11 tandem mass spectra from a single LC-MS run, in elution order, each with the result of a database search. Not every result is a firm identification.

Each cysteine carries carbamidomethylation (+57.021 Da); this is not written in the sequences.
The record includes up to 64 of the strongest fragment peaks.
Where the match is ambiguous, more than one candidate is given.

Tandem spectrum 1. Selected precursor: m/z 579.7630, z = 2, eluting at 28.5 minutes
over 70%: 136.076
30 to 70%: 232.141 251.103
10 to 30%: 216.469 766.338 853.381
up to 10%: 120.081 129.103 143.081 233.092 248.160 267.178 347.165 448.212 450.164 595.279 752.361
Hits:
- AAYSGNFTN(+0.98)GR, probability 99%
Chemical formula: C49H71N15O18; Intensity explained: 87%; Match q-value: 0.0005; Protein match: Uncharacterized protein (KXV57_009409, A0A229WLW4); Protein's organism: Aspergillus fumigatus; Neutral mass: 1157.511 Da; Residues the ladder does not order: G5-N6, G10-R11
Matched peaks: 136.076 Y immonium, 232.141 y2+, 251.103 internal-YS, 853.381 y8+, 766.338 y7+, 347.165 y3+, 448.212 y4+, 233.092 internal-YS-H2O, 595.279 y5+, 120.081 F immonium, 143.081 b2+

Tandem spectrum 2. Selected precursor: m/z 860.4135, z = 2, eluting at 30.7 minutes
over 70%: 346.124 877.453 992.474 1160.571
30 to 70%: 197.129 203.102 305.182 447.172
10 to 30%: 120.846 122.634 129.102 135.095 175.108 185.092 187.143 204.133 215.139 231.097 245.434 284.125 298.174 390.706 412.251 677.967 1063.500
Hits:
- ITTEDPAN(+0.98)GFRPDTGK, probability 90%
Chemical formula: C73H114N20O28; Intensity explained: 83%; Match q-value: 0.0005; Protein match: Pyruvate carboxylase (KXV57_001557, A0A8H4IDC9); Protein's organism: Aspergillus fumigatus; Neutral mass: 1718.812 Da; Residues the ladder does not order: I1-T2, T3-D5, P6-A7, G9-D13, G15-K16
Matched peaks: 877.453 y8+, 1160.571 y11+, 346.124 internal-TED, 992.474 y9+, 203.102 internal-TT, 305.182 y3+, 197.129 b2-H2O+, 447.172 internal-TTED, 231.097 internal-TE, 215.139 b2+, 185.092 internal-TT-H2O, 187.143 a2+, 298.174 b3-H2O+, 284.125 internal-DPA, 129.102 y1-H2O+, 204.133 y2+, 175.108 internal-TT-CO

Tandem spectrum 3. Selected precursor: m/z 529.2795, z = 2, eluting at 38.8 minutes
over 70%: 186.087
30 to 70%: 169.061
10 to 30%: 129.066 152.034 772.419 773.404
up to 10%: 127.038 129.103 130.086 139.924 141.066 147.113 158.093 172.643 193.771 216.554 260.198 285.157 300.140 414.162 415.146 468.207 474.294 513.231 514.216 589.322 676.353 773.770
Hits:
- GQVPSN(+0.98)DVLK, probability 99%
Chemical formula: C45H76N12O17; Intensity explained: 75%; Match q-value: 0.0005; Protein match: Acetyl-CoA carboxylase (CUT6, A0A9P8NP38); Protein's organism: Aspergillus fumigatus; Neutral mass: 1056.544 Da; Residues the ladder does not order: G1-Q2, D7-V8
Matched peaks: 186.087 b2+, 169.061 b2-NH3+, 773.404 y7+, 260.198 y2+, 474.294 y4+, 147.113 y1+, 589.322 y5+, 514.216 internal-PSN(+0.98)DV, 415.146 internal-PSN(+0.98)D, 676.353 y6+, 129.103 y1-H2O+, 285.157 b3+, 130.086 y1-NH3+, 158.093 a2+

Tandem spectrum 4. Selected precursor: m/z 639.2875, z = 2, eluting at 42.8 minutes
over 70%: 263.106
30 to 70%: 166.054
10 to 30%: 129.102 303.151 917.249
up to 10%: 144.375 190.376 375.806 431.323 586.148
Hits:
- ADIGDSSQIGAPM(+15.99), probability 60%
Neutral mass: 1276.560 Da
Matched peaks: 263.106 y2+, 166.054 y1+

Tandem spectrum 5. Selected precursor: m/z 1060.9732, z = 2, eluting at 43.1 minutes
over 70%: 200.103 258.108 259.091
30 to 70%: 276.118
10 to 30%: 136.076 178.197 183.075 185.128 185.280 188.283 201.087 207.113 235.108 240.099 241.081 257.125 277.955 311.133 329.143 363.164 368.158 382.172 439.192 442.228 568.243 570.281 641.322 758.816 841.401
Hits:
- LAEQQAAEGQEGAGAEAYAQE, probability 90%
Chemical formula: C87H133N25O37; Intensity explained: 75%; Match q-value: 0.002; Protein match: 40S ribosomal protein S3 (RPS3, A0A229WLI5); Protein's organism: Aspergillus fumigatus; Neutral mass: 2119.932 Da; Residues the ladder does not order: L1-A2, E3-Q4, A7-E8, G9-A19, Q20-E21
Matched peaks: 258.108 y2-H2O+, 200.103 internal-QA, 259.091 y2-NH3+, 276.118 y2+, 136.076 Y immonium, 201.087 internal-AE, 183.075 internal-AE-H2O, 207.113 internal-AY-CO, 641.322 b6+, 329.143 y3-H2O+, 257.125 internal-QQ, 235.108 internal-AY, 185.128 b2+, 442.228 b4+, 570.281 b5+, 841.401 b8+, 363.164 internal-YAQ

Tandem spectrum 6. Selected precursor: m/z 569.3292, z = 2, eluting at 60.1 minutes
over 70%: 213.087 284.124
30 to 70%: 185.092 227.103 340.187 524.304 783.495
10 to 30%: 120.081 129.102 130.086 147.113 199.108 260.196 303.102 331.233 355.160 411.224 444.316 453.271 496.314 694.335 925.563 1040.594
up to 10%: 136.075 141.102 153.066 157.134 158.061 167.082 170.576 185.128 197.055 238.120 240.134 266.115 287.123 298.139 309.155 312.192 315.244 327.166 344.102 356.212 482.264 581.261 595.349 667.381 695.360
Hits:
- PDAAPEIIAIK, probability 99%
Chemical formula: C52H88N12O16; Intensity explained: 80%; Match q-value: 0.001; Protein match: Uncharacterized protein (KXV57_002588, A0A229XQ38); Protein's organism: Aspergillus fumigatus; Neutral mass: 1136.644 Da; Residues the ladder does not order: P5-E6
Matched peaks: 284.124 b3+, 213.087 b2+, 340.187 internal-PEI, 227.103 internal-PE, 185.092 a2+, 783.495 y7+, 524.304 internal-PEIIA, 147.113 y1+, 129.102 y1-H2O+, 331.233 y3+, 355.160 b4+, 130.086 y1-NH3+, 453.271 internal-PEII, 444.316 y4+, 411.224 internal-APEI, 260.196 y2+, 199.108 internal-PE-CO, 694.335 b7+, 925.563 y9+, 1040.594 y10+, 327.166 a4+, 266.115 b3-H2O+, 240.134 internal-AAP, 298.139 internal-APE, 581.261 b6+, 157.134 internal-IA-CO, 185.128 internal-IA

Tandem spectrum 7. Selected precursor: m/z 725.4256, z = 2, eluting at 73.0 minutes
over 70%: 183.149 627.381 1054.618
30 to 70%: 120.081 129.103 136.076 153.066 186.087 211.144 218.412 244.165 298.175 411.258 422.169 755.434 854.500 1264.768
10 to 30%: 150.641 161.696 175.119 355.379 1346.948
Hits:
- GQPLSLVQPEILR, probability 99%
Chemical formula: C65H112N18O19; Intensity explained: 45%; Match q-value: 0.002; Protein match: 40S ribosomal protein S16 (RPS16, A0A229Y9A1); Protein's organism: Aspergillus fumigatus; Neutral mass: 1448.837 Da; Residues the ladder does not order: G1-Q2, P3-L4, S5-L6, P9-L12
Matched peaks: 627.381 y5+, 1054.618 y9+, 186.087 b2+, 755.434 y6+, 854.500 y7+, 411.258 internal-PLSL, 1264.768 y11+, 298.175 internal-PLS, 175.119 y1+

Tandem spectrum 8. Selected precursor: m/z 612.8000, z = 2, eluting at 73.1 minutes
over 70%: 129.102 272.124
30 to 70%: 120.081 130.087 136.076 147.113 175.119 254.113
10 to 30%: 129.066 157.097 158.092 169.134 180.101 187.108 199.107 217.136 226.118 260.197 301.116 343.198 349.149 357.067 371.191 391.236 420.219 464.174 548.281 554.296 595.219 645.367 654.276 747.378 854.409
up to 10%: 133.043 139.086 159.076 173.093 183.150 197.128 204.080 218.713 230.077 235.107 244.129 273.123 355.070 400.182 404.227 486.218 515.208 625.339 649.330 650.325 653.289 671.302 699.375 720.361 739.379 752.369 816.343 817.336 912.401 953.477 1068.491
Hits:
- (+27.99)-KDVDNAYMIK, probability 90%
Chemical formula: C53H85N13O18S; Intensity explained: 63%; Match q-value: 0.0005; Protein match: Keratin, type II cytoskeletal 2 epidermal (KRT2, P35908); Protein's organism: Homo sapiens; Neutral mass: 1223.585 Da; Residues the ladder does not order: none
Matched peaks: 129.102 a1+, 272.124 b2+, 147.113 y1+, 136.076 Y immonium, 130.087 y1-NH3+, 254.113 b2-H2O+, 260.197 y2+, 854.409 y7+, 301.116 internal-DNA, 343.198 a3+, 391.236 y3+, 464.174 internal-DNAY, 554.296 y4+, 371.191 b3+, 654.276 b6-NH3+, 157.097 b1+, 349.149 internal-NAY, 739.379 y6+, 653.289 b6-H2O+, 817.336 b7-NH3+, 953.477 y8+, 486.218 b4+, 816.343 b7-H2O+, 230.077 internal-DN, 671.302 b6+, 625.339 y5+, 1068.491 y9+, 235.107 internal-AY, 400.182 internal-VDNA, 244.129 a2+

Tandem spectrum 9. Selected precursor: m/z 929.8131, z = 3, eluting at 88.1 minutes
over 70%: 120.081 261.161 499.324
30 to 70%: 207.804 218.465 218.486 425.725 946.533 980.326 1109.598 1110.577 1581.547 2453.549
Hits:
- FIVWTSAAFEALDQVYGSTTTPAALK, probability 60%
Neutral mass: 2786.417 Da
Matched peaks: 499.324 y5+, 120.081 F immonium, 261.161 b2+, 1109.598 y11+, 946.533 y10+

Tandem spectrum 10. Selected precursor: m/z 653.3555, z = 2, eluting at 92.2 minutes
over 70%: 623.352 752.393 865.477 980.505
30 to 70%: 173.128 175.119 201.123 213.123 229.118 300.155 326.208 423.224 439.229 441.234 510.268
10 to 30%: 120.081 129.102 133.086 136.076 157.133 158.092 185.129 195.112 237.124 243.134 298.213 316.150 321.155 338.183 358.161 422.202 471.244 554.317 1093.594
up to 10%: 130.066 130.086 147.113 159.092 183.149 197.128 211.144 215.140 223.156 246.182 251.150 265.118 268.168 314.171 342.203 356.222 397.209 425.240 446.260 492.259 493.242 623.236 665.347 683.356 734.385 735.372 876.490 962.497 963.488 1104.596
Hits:
- (+27.99)-LALDLEIATYR, probability 85%
Chemical formula: C59H96N14O19; Intensity explained: 84%; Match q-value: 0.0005; Protein match: Keratin, type II cytoskeletal 1 (KRT1, P04264); Protein's organism: Homo sapiens; Neutral mass: 1304.696 Da; Residues the ladder does not order: L1-A2
Matched peaks: 980.505 y8+, 623.352 y5+, 752.393 y6+, 865.477 y7+, 510.268 y4+, 326.208 b3+, 213.123 b2+, 441.234 b4+, 175.119 y1+, 229.118 internal-LD, 201.123 internal-LD-CO, 439.229 y3+, 423.224 b4-H2O+, 300.155 internal-ALD, 298.213 a3+, 136.076 Y immonium, 321.155 y2-NH3+, 338.183 y2+, 358.161 internal-DLE, 243.134 internal-LE, 185.129 a2+, 195.112 b2-H2O+, 422.202 y3-NH3+, 554.317 b5+, 237.124 internal-TY-CO, 158.092 y1-NH3+, 471.244 internal-LDLE, 1093.594 y9+, 734.385 y6-H2O+, 493.242 y4-NH3+, 215.140 internal-LE-CO, 962.497 y8-H2O+, 265.118 internal-TY, 342.203 internal-LDL, 683.356 b6+, 492.259 y4-H2O+, 665.347 b6-H2O+, 314.171 internal-EIA, 735.372 y6-NH3+

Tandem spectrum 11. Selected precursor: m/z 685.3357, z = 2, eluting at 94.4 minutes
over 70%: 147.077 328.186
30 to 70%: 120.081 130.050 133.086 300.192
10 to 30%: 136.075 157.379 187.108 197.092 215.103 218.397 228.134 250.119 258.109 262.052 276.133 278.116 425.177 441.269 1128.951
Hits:
- (+27.99)-SVLLNYFQTEQ, probability 40%
Neutral mass: 1368.657 Da
Matched peaks: 328.186 b3+, 147.077 y1+, 130.050 y1-NH3+, 120.081 F immonium, 300.192 a3+, 215.103 b2+, 441.269 b4+, 276.133 internal-FQ, 187.108 a2+, 258.109 y2-H2O+, 250.119 internal-NY-CO, 278.116 internal-NY, 228.134 internal-LN, 136.075 Y immonium, 197.092 b2-H2O+

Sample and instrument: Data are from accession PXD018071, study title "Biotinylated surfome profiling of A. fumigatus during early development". Sample organism: Aspergillus fumigatus CEA10. Surface biotinylation, bead disruption, PBS then SDS extraction, streptavidin enrichment, trypsin/Lys-C digestion, nanoLC Q Exactive HF data-dependent MS2 (Top15), two analytical replicates. Conditions of this sample: strain: CEA10; extract: SDS buffer extract. The protein sample was treated with trypsin for digestion. The instrument in this experiment was Q Exactive HF.